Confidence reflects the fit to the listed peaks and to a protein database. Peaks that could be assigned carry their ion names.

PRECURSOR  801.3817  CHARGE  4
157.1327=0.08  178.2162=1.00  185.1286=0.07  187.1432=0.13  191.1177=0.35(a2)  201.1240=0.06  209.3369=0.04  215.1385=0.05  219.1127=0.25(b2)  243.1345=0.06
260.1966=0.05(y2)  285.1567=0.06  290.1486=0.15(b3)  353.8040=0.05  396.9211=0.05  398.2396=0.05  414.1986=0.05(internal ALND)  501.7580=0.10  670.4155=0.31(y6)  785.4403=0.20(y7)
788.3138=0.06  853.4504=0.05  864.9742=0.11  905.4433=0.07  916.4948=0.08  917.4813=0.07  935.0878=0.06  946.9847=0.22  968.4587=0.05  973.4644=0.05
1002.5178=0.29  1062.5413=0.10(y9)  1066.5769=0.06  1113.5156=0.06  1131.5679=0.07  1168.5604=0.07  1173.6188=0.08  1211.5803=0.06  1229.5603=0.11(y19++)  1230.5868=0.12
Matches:
1. AFALNDLDDYEK[GG]HFTVM[Oxidation]NYDPDVVLK, probability 0.90
Modified residues: a diglycine remnant of ubiquitin on K12 and oxidation on M17
Formula: C144H212N34O47S
Monoisotopic mass: 3201.4965 Da
Explained intensity: 31%
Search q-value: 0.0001
Protein: Tubulin--tyrosine ligase-like protein 12 (TTLL12, Q14166)
Location: 499-524
Neutral mass: 3201.498 Da
Stretches of unproven order: A1-F2, L4-L7, D8-M17, N18-Y19, P21-V24, L25-K26

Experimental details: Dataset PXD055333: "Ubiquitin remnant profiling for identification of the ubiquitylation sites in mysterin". Species of origin: Homo sapiens. Experimental condition: strain: HEK293T; material: cells; genotype: mysterin RING finger mutant (H4014N) overexpression; extract: K-ε-GG ubiquitin remnant peptide enrichment. The digesting enzyme was trypsin. Instrument: Orbitrap Fusion Lumos; fragmentation: HCD.